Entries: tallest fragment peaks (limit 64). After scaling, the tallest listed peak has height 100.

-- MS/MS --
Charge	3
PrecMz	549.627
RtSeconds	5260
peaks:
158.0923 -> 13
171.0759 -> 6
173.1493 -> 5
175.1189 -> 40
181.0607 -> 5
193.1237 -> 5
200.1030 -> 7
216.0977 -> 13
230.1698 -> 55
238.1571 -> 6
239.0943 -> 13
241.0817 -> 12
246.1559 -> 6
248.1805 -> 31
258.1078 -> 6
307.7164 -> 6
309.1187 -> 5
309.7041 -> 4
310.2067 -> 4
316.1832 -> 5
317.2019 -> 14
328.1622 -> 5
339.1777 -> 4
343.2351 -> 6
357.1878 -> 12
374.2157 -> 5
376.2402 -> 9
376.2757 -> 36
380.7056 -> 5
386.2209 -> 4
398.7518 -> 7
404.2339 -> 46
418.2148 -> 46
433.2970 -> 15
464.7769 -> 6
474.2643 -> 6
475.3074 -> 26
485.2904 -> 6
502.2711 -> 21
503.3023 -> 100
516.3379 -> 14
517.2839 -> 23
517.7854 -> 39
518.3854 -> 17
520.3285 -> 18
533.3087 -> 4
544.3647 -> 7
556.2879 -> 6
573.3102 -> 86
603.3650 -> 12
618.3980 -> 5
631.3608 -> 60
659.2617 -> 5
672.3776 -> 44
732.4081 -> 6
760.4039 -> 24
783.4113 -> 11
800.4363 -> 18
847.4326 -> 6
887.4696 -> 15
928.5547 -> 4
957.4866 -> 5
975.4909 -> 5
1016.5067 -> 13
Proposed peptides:
- (tmt)-SSVQESQVAQQAR: almost certain, 99%
Chemical formula: C64[13C]4H116N21[15N]O25; Bond coverage: 12 of 12; Observed mass: 1645.859 Da; Residues the ladder does not order: none
Peak annotations:
| m/z | ion |
|---|---|
| 503.3023 | b3 |
| 573.3102 | y5 |
| 631.3608 | b4 |
| 230.1698 | whole tag |
| 404.2339 | b2 |
| 672.3776 | y6 |
| 175.1189 | y1 |
| 475.3074 | a3 |
| 760.4039 | b5 |
| 502.2711 | y4 |
| 800.4363 | y7 |
| 887.4696 | y8 |
| 317.2019 | b1 |
| 158.0923 | y1-NH3 |
| 1016.5067 | y9 |
| 216.0977 | internal SQ |
| 603.3650 | a4 |
| 357.1878 | y3-NH3 |
| 783.4113 | y7-NH3 |
| 376.2402 | a2 |
| 200.1030 | internal AQ |
| 258.1078 | internal QE |
| 246.1559 | y2 |
| 556.2879 | y5-NH3 |
| 847.4326 | b6 |
| 732.4081 | a5 |
| 485.2904 | b3-H2O |
| 957.4866 | b7-H2O |
| 374.2157 | y3 |
| 975.4909 | b7 |
| 328.1622 | internal AQQ |
| 386.2209 | b2-H2O |

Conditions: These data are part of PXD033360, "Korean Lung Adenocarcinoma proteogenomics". The sample was obtained from Homo sapiens. Experimental condition: material: lung tissue; clinical group: never-smoker lung adenocarcinoma without EGFR or ALK alteration; extract: tryptic peptides, high-pH reversed-phase fraction, global proteome; fraction: 16. Protein cleavage by trypsin. Fragmentation: HCD; instrument: Q Exactive.